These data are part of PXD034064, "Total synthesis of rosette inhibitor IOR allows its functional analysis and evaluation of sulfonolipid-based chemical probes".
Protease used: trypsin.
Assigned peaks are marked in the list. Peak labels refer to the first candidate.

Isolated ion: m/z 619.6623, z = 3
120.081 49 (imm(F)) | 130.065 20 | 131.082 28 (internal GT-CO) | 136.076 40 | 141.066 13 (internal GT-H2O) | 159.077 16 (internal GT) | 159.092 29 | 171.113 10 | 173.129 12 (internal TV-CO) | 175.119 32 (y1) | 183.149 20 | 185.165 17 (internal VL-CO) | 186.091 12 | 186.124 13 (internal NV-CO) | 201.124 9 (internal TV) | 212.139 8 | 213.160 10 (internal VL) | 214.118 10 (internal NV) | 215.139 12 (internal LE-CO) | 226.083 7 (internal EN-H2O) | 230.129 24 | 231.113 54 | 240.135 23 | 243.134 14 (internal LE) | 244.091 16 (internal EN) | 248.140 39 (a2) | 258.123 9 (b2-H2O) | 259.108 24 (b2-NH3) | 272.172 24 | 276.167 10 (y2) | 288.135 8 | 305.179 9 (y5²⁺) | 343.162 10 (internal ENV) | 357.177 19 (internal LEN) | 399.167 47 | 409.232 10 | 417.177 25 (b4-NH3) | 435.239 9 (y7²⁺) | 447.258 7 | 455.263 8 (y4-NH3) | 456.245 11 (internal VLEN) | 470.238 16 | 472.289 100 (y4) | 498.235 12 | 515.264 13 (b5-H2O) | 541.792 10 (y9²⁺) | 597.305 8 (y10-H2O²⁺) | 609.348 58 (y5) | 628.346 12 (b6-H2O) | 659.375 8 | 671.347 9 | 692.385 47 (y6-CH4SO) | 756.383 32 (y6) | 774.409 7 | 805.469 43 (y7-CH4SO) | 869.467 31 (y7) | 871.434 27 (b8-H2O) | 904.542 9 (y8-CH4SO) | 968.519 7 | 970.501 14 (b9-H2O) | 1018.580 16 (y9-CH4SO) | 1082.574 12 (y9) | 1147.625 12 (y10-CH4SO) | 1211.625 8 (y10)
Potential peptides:
1. QFGTVLENVIM[Oxidation]HPVTR (99%)
Modifications: oxidation on M11
Chemical formula: C82H133N23O24S
Theoretical neutral mass: 1855.9615 Da
Precursor error: +1.9 ppm
Bonds covered: 8 of 15
Source protein: phosphoenolpyruvate carboxykinase (ATP) (PTSG_03233, F2U4L5)
Order not shown by the fragments: Q1-L6, N8-V9, P13-V14